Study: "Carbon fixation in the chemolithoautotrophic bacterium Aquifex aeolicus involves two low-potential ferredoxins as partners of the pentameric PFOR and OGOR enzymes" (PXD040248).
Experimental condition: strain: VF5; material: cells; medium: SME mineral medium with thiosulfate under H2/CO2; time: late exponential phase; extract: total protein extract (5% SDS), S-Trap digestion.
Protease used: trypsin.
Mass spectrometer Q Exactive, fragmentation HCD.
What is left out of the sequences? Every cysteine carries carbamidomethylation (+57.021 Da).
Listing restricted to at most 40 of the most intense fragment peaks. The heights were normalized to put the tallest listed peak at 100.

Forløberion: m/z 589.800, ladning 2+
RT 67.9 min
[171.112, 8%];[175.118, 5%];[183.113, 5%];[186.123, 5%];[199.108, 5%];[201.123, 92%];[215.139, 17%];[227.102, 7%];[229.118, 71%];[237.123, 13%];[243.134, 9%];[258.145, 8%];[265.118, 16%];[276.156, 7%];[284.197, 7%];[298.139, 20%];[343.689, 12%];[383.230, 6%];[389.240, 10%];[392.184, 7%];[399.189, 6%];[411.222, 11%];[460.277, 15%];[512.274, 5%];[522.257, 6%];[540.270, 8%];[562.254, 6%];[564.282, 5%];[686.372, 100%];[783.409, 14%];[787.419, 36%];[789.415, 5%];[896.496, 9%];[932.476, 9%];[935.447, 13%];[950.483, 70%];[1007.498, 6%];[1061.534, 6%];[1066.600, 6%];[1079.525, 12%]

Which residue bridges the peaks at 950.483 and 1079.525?
For a gap of 129.042, the match is glutamate (E), with residue mass 129.043.

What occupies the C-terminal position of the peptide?
Lysine, symbol K.

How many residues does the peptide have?
It contains 10 residues.

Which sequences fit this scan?
VEYTPEAIEK
Chance of being right: 99%

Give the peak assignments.
171.11 [int(TP-CO)], 199.11 [int(TP)], 201.12 [a(2)], 215.14 [int(IE-CO)], 227.10 [int(PE)], 229.12 [b(2)], 237.12 [int(YT-CO)], 243.13 [int(IE)], 258.15 [y(2)-H2O], 265.12 [int(YT)], 276.16 [y(2)], 298.14 [int(PEA)], 343.69 [y(6)++], 389.24 [y(3)], 392.18 [b(3)], 399.19 [int(TPEA)], 411.22 [int(PEAI)], 460.28 [y(4)], 540.27 [y(9)++], 686.37 [y(6)], 787.42 [y(7)], 932.48 [y(8)-H2O], 950.48 [y(8)], 1079.53 [y(9)]